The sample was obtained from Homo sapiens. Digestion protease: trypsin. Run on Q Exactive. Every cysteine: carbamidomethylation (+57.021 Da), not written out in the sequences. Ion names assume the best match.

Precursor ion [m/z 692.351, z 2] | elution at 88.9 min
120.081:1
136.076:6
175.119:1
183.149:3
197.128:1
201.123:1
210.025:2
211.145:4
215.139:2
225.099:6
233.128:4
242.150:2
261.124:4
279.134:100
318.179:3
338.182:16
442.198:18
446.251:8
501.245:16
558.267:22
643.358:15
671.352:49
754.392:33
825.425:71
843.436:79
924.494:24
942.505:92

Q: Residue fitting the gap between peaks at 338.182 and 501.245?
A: Gap of 163.063 observed, consistent with residue mass 163.063 for tyrosine (Y).

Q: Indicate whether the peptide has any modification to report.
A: Nope.

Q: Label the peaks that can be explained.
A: 136.08 [imm Y], 197.13 [internal-IT-H2O], 215.14 [internal-IT], 225.10 [b2], 261.12 [y2-H2O], 279.13 [y2], 338.18 [b3], 442.20 [y3], 501.25 [b4], 558.27 [b5], 643.36 [a6], 671.35 [b6], 754.39 [b7-H2O], 825.43 [b8-H2O], 843.44 [b8], 924.49 [b9-H2O], 942.51 [b9]

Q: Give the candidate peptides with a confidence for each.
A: SHLYGITAVYPY
Probability: 0.99

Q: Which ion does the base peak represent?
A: It is y2 at m/z 279.134: the last 2 residues (PY), charge 1+.

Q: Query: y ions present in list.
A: y2 and y3.

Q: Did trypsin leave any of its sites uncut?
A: Missed cleavages: none.